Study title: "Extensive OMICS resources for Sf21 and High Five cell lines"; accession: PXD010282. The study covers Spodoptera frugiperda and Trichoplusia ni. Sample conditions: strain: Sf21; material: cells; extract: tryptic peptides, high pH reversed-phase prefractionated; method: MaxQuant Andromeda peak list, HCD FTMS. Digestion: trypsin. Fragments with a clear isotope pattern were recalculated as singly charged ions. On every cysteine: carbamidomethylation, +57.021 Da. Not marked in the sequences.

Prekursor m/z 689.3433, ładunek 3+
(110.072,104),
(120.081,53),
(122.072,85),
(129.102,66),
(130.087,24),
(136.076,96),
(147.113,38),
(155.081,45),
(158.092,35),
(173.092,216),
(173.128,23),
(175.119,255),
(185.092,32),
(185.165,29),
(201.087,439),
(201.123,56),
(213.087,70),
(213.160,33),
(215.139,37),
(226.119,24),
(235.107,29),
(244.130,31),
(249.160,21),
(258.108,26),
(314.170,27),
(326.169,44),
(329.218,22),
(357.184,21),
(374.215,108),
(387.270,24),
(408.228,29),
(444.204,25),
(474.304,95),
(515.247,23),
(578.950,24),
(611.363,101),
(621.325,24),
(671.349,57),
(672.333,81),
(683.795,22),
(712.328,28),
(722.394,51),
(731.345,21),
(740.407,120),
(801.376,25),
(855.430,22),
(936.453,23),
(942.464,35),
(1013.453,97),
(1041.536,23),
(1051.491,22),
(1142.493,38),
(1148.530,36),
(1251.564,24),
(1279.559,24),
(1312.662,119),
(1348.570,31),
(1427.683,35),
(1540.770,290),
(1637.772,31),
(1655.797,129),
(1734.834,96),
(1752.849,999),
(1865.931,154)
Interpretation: AELPDIDRDVSDEHSIVR (confidence 99%)
Calculated monoisotopic mass: 2065.0076 Da | Intensity explained: 74% | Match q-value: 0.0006 | Stretches of unproven order: A1-E2, R8-D9, I16-V17
Fragment ions:
ion	m/z
immonium H	110.072
y1-NH3	158.092
a2	173.092
internal-SI-CO	173.128
y1	175.119
internal-PD-CO	185.092
internal-IV-CO	185.165
b2	201.087
internal-SI	201.123
internal-PD	213.087
internal-IV	213.160
b3	314.170
internal-LPD	326.169
y3	387.270
y4	474.304
y5	611.363
b6-H2O	621.325
internal-PDIDRD	712.328
y6-H2O	722.394
y6	740.407
y7	855.430
y8	942.464
y9	1041.536
y11	1312.662
y12	1427.683
y13	1540.770
y14-H2O	1637.772
y14	1655.797
y15-H2O	1734.834
y15	1752.849
y16	1865.931